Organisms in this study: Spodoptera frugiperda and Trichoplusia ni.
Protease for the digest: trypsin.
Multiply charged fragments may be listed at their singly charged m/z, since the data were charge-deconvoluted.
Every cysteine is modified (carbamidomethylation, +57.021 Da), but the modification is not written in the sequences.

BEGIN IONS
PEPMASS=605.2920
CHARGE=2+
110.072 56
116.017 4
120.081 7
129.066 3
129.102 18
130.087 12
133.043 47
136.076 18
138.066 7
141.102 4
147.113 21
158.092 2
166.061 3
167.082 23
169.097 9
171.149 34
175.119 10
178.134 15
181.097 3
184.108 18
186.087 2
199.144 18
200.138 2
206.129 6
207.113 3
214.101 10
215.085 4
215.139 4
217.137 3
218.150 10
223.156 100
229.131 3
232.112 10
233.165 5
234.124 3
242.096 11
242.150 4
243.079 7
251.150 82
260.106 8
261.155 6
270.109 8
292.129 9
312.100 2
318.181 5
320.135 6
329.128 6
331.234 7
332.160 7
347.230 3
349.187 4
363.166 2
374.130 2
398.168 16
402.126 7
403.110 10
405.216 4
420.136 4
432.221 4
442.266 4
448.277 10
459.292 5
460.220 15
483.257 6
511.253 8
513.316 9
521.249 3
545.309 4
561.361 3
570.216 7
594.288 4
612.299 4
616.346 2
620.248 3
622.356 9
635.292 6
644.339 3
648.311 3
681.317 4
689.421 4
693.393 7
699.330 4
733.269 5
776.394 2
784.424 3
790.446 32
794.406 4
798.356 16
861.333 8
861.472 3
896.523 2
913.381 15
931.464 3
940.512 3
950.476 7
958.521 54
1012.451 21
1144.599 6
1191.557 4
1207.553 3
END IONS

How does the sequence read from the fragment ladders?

Precursor at m/z 605.2920 and 2+, hence neutral mass 1208.569 Da.

We read the y series from the C-terminus, starting from water plus a proton (19.018):
y1 147.113: +128.095 = K
y2 218.150: +71.037 = A
y3 331.234: +113.084 = L/I
y4 459.292: +128.058 = Q
y5 622.356: +163.064 = Y
y6 693.393: +71.037 = A
y7 790.446: +97.053 = P
y8 950.476: +160.030 = C(+57.02)
From the last y ion to the whole peptide (MH+): 259.10 = a gap (could be C(+57.02) + V, or M + Q, in either order)

b series, read from the N-terminus, beginning at a proton (1.007):
b2 260.106: +259.099 = a gap (could be C(+57.02) + V, or M + Q, in either order)
b3 420.136: +160.030 = C(+57.02)

That gives {259.099}CPAYQLAK; these steps do not settle the rest. Any L could be I.

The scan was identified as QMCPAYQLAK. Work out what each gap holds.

259.099 = QM (calculated 259.099)
Whole peptide: calculated 1208.568 Da, measured 1208.569.

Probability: 0.99
Explained peaks: [(147.113, "y1 +K"), (218.150, "y2 +A"), (331.234, "y3 +L"), (459.292, "y4 +Q"), (622.356, "y5 +Y"), (693.393, "y6 +A"), (790.446, "y7 +P"), (950.476, "y8 +C"), (260.106, "b2 +QM"), (420.136, "b3 +C"), (129.102, "y1-H2O"), (130.087, "y1-NH3"), (200.138, "y2-H2O"), (442.266, "y4-NH3"), (242.096, "b2-H2O"), (243.079, "b2-NH3"), (402.126, "b3-H2O"), (403.110, "b3-NH3"), (570.216, "b5-H2O"), (861.333, "b7-H2O"), (232.112, "a2"), (329.128, "internal CPA"), (332.160, "internal PAY"), (363.166, "internal AYQ"), (405.216, "internal YQL"), (460.220, "internal PAYQ"), (644.339, "internal PAYQLA"), (133.043, "imm. C(cam)"), (136.076, "imm. Y")]